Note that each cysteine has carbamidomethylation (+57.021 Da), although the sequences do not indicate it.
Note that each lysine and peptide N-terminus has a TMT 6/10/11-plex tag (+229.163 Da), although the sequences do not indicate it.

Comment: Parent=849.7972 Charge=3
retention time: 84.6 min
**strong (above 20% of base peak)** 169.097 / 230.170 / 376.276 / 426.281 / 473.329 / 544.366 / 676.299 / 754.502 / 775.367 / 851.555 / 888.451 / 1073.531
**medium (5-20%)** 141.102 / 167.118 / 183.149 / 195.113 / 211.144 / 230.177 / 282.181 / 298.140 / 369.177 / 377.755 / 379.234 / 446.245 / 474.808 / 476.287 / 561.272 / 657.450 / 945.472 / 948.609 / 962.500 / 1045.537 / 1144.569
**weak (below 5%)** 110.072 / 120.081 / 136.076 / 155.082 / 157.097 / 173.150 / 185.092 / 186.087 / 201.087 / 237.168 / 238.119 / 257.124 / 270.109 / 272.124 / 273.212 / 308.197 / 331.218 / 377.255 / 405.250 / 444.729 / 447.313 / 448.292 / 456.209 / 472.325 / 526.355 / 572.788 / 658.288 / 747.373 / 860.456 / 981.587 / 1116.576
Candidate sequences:
- TDDDVIGQAPAEASPPPIAPK (99%)
Modified residues: only the fixed ones
Monoisotopic mass: 2546.3634 Da
Error: +2.5 ppm
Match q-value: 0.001
Residues the ladder does not order: P10-S14
Peak identities:
mz,ion
376.28,y1
473.33,y2
237.17,y2(2+)
544.37,y3
657.45,y4
754.50,y5
377.76,y5(2+)
851.56,y6
426.28,y6(2+)
948.61,y7
474.81,y7(2+)
331.22,b1
446.25,b2
561.27,b3
676.30,b4
775.37,b5
888.45,b6
945.47,b7
1073.53,b8
1144.57,b9
526.36,y3-H2O
658.29,b4-H2O
747.37,a5
860.46,a6
1045.54,a8
1116.58,a9
141.10,internal AP-CO
157.10,internal SP-CO
167.12,internal PP-CO
169.10,internal AP
183.15,internal PI-CO
185.09,internal SP
186.09,internal GQ
195.11,internal PP
201.09,internal AE
211.14,internal PI
257.12,internal GQA
272.12,internal AEA
282.18,internal PIA
298.14,internal PAE
308.20,internal PPI
369.18,internal APAE
379.23,internal PPIA
405.25,internal PPPI
456.21,internal PAEAS
476.29,internal PPPIA
230.17,intact tag

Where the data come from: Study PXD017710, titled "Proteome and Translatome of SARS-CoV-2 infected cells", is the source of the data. This sample is of Homo sapiens origin. Experimental condition: run type: fraction series; material: cells; fraction: 3. Peptides were produced with trypsin as the protease. Instrument: Q Exactive HF; fragmentation: HCD.